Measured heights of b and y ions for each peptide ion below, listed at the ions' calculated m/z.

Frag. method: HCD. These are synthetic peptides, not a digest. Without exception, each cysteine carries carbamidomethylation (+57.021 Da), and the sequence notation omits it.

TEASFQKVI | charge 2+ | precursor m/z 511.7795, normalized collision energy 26
132.1019|17 [y1] / 231.0975|100 [b2] / 231.1703|9 [y2] / 302.1347|20 [b3] / 359.2653|17 [y3] / 389.1667|4 [b4] / 487.3239|13 [y4] / 634.3923|16 [y5]
664.2937|7 [b6] / 721.4243|35 [y6] / 792.4614|99 [y7] / 891.4570|17 [b8] / 921.5040|4 [y8]

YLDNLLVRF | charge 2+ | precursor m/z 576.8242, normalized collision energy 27
166.0863|9 [y1] / 277.1547|96 [b2] / 322.1874|67 [y2] / 392.1816|30 [b3] / 421.2558|59 [y3] / 494.2847|4 [b8++] / 495.2926|9 [y8++] / 506.2245|15 [b4]
534.3398|97 [y4] / 619.3086|15 [b5] / 647.4239|21 [y5] / 732.3926|3 [b6] / 761.4669|28 [y6] / 876.4938|100 [y7] / 989.5778|9 [y8]

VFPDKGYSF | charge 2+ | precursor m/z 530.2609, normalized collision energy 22
166.0863|3 [y1] / 247.1441|37 [b2] / 253.1183|1 [y2] / 407.1925|70 [y7++] / 480.7267|7 [y8++] / 716.3250|1 [y6] / 813.3777|100 [y7] / 894.4356|1 [b8]
960.4462|2 [y8]